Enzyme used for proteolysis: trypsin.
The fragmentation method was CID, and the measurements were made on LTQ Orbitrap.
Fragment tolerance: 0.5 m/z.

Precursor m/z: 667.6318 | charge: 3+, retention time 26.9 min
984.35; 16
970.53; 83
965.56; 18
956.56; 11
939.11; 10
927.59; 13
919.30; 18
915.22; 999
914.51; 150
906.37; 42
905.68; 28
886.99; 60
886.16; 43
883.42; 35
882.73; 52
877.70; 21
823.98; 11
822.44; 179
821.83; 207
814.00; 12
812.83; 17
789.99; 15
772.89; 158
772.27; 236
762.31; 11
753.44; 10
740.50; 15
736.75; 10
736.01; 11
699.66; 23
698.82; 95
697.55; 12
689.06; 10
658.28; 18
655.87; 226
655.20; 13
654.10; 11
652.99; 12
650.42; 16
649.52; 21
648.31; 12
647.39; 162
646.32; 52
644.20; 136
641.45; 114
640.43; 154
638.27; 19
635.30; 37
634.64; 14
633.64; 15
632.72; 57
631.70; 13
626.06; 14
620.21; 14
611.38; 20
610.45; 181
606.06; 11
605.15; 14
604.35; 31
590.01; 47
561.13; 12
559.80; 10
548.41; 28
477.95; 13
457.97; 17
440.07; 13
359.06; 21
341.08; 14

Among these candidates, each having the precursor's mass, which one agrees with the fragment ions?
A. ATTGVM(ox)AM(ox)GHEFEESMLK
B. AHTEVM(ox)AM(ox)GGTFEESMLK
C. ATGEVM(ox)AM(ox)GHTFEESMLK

C, peptide ATGEVM(ox)AM(ox)GHTFEESMLK.

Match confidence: 99%
Peaks accounted for: 883.42 -> y7, 590.01 -> y10++, 698.82 -> y12++, 772.27 -> y13++, 821.83 -> y14++, 548.41 -> y14+++, 915.22 -> y16++, 610.45 -> y16+++, 644.20 -> y17+++, 359.06 -> b4